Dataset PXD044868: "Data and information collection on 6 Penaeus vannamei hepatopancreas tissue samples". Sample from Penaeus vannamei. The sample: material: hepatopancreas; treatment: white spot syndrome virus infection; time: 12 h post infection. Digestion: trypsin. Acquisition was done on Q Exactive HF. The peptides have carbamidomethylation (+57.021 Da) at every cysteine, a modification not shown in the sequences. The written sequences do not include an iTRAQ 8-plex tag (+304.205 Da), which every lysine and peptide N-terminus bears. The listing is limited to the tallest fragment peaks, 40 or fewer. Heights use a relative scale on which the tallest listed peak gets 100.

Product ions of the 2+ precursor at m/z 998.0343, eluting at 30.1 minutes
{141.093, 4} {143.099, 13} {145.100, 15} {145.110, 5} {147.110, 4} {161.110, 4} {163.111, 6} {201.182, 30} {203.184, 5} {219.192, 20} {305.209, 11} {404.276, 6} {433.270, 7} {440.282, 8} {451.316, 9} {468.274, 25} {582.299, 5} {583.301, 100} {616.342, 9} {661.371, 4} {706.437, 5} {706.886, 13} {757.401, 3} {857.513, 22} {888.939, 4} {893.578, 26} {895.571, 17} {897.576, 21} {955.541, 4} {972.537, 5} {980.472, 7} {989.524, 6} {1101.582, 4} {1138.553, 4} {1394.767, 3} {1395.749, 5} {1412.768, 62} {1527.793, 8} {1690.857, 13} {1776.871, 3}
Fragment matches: 305.209 (tag ion) | 440.282 (a1) | 451.316 (y1) | 468.274 (b1) | 583.301 (b2) | 706.886 (y9++) | 857.513 (y4) | 972.537 (y5) | 989.524 (p-NH3++) | 1101.582 (y6) | 1138.553 (b7) | 1394.767 (y9-H2O) | 1395.749 (y9-NH3) | 1412.768 (y9) | 1527.793 (y10)
Peptide: YDPTIEDSYRK
Conf.: confident, 99%
Modified residues: only the fixed ones | Elemental formula: C75[13C]14H139N21[15N]2O28 | Calculated monoisotopic mass: 1994.0570 Da | Error: -1.5 ppm | Cleavages seen: 6 of 10 | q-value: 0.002 | Observed mass: 1994.054 Da